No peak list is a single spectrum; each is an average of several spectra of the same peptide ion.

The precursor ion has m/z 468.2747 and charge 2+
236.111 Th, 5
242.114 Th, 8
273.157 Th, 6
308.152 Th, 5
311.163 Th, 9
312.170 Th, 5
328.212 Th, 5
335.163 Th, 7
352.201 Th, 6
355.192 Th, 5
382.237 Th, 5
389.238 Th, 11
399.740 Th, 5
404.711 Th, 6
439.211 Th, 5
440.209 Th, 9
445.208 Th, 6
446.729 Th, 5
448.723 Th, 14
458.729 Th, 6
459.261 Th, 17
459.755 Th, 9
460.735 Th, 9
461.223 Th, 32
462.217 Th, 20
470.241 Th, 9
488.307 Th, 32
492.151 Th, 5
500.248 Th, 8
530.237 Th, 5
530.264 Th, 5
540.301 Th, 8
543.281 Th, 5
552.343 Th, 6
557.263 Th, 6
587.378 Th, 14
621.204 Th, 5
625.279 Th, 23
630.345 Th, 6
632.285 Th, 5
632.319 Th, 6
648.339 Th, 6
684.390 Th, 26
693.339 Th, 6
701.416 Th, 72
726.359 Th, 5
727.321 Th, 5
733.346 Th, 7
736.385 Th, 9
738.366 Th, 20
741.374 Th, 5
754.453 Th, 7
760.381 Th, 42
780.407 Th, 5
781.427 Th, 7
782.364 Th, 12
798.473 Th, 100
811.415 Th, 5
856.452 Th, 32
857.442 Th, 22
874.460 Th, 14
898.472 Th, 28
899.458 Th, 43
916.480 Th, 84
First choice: HPNVVTLR (prob. 0.99)
Formula: C41H70N14O11
Calculated mass: 934.5348 Da
Residues whose order the peaks leave open: L7-R8
Annotated peaks:
- 311.163: int(PNV)
- 389.238: y3
- 399.740: y7^2+
- 459.261: precursor-18^2+
- 459.755: precursor-17^2+
- 488.307: y4
- 530.264: b5-17
- 587.378: y5
- 648.339: b6
- 684.390: y6-17
- 701.416: y6
- 781.427: y7-17
- 798.473: y7

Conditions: The sample was prepared from Zea mays. Frag. method: CID.